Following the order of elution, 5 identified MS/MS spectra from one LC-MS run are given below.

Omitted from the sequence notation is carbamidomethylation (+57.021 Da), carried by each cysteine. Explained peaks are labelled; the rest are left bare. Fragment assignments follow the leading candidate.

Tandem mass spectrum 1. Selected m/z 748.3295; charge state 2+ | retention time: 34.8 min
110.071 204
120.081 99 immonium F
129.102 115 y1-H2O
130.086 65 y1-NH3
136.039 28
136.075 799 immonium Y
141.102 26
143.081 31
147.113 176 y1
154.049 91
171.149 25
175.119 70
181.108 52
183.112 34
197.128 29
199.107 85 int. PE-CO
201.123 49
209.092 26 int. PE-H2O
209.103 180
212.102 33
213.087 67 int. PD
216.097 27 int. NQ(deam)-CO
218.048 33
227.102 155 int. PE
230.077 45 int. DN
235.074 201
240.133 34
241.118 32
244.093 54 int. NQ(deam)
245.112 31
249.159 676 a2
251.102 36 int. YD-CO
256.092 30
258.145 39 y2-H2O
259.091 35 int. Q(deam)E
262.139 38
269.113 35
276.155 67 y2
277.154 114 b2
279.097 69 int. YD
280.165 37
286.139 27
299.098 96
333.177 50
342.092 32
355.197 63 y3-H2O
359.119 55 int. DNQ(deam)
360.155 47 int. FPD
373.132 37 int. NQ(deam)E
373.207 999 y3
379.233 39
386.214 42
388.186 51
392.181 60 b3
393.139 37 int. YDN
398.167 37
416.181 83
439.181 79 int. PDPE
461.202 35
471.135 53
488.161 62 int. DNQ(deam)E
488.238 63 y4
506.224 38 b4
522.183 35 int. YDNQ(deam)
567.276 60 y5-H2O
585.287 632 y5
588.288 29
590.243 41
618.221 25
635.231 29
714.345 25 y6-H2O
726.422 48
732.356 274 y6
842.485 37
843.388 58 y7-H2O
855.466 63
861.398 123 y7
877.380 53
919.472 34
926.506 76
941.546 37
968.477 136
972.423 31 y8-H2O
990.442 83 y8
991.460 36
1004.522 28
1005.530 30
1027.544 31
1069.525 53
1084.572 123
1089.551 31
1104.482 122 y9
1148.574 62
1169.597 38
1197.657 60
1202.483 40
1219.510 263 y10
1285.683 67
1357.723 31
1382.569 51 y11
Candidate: LYDNQ(deam)EFPDPEK
Chance of being right: 99%

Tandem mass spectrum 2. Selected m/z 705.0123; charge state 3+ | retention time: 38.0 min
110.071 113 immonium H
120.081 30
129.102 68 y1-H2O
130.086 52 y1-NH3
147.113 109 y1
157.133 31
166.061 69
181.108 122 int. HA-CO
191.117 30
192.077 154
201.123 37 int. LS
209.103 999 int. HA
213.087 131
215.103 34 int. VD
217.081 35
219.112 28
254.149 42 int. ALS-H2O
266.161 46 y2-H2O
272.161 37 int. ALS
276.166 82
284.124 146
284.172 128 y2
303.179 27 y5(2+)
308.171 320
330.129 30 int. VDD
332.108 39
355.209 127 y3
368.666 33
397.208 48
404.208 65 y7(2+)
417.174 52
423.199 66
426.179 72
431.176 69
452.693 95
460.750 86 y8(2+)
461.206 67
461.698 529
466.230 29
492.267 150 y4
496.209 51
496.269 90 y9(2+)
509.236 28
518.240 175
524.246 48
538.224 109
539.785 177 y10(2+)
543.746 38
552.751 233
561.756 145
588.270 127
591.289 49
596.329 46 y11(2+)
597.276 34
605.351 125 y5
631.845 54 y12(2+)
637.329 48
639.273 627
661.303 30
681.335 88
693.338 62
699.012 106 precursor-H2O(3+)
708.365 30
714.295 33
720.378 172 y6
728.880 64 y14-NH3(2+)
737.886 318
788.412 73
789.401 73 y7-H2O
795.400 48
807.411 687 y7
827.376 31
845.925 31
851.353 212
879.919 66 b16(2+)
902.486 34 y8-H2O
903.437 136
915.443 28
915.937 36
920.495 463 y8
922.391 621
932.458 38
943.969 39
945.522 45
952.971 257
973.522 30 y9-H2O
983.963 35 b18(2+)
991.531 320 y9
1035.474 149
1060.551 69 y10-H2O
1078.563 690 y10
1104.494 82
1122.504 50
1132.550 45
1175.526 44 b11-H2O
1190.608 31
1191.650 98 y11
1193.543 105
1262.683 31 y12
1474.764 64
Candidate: (ac)-HVDDMPNALSALSDLHAHK
Chance of being right: 90%

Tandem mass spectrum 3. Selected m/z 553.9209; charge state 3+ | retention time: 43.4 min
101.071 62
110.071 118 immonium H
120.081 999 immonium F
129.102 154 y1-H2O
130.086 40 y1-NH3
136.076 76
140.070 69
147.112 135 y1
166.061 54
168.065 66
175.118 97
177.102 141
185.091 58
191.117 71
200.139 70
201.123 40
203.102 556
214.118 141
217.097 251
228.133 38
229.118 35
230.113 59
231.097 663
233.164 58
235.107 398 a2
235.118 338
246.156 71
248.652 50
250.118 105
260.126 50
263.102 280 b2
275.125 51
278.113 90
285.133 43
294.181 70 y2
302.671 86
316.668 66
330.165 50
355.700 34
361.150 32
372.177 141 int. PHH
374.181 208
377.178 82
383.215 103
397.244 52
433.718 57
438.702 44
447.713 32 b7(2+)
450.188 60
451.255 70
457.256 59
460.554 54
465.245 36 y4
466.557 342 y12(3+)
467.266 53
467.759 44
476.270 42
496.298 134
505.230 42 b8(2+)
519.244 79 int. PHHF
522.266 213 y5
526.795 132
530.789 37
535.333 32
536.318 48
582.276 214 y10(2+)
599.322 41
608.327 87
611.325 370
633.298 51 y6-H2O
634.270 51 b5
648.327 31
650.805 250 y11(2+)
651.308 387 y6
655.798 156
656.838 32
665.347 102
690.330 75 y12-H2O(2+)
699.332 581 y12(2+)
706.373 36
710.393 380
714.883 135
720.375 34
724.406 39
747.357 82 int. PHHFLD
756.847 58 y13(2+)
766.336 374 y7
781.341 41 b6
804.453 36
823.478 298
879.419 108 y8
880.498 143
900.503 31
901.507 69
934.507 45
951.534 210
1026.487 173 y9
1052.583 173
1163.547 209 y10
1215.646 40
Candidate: FDPHHFLDEGGNFK
Chance of being right: 99%

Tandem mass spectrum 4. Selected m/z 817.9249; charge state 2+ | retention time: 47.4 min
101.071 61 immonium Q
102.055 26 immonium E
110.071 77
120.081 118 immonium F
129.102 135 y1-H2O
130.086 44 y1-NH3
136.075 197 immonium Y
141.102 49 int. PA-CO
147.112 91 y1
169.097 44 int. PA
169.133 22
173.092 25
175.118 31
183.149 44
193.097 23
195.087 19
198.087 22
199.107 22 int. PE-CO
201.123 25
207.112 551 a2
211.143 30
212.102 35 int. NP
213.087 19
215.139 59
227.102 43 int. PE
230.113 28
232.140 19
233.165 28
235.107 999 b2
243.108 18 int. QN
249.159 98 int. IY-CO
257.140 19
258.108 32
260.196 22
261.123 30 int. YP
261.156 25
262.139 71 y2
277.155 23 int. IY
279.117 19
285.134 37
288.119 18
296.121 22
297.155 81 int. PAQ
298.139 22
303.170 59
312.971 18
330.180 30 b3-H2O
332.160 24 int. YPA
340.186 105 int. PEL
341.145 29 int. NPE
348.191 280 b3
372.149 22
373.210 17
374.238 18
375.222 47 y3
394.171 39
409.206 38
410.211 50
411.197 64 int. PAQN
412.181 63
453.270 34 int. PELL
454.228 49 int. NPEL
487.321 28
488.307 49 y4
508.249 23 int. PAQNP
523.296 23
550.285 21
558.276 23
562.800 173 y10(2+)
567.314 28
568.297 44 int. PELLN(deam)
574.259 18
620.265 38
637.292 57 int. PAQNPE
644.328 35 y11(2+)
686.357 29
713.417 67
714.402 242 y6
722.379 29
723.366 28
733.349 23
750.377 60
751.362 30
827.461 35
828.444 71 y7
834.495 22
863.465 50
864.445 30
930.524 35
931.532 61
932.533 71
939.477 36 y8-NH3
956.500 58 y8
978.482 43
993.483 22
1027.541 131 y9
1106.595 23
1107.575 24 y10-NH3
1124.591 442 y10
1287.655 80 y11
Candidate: SFIYPAQNPELLN(deam)K
Chance of being right: 99%

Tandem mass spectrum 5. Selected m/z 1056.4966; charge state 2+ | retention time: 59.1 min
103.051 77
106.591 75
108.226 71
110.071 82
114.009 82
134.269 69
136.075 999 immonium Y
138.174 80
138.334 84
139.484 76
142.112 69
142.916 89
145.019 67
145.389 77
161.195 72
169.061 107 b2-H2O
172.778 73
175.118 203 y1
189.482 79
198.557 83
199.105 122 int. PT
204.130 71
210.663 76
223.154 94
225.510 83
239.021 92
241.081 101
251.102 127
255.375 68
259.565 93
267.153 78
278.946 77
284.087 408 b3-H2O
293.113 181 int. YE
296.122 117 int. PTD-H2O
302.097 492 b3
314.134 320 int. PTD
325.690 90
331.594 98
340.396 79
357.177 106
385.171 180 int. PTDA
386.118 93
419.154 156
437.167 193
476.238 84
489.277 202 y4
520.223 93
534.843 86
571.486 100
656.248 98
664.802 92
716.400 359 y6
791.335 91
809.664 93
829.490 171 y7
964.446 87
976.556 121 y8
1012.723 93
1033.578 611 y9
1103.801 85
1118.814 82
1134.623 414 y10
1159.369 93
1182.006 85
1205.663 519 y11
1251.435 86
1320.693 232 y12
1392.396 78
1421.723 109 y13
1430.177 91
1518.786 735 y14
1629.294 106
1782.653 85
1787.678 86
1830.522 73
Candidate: Q(deam)GDYEPTDATGFININSLR
Chance of being right: 99%

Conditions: Taxon: Homo sapiens. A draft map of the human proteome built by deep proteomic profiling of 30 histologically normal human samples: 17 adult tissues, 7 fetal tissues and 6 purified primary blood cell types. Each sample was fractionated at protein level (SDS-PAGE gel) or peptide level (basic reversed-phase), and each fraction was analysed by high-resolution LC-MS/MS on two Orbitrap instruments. The sample: clinical group: histologically normal; time: adult; material: liver; extract: basic reversed-phase peptide fractionation; method: basic reversed-phase fractionation, LTQ Orbitrap Velos; fraction: 11. Fragmentation was done with HCD.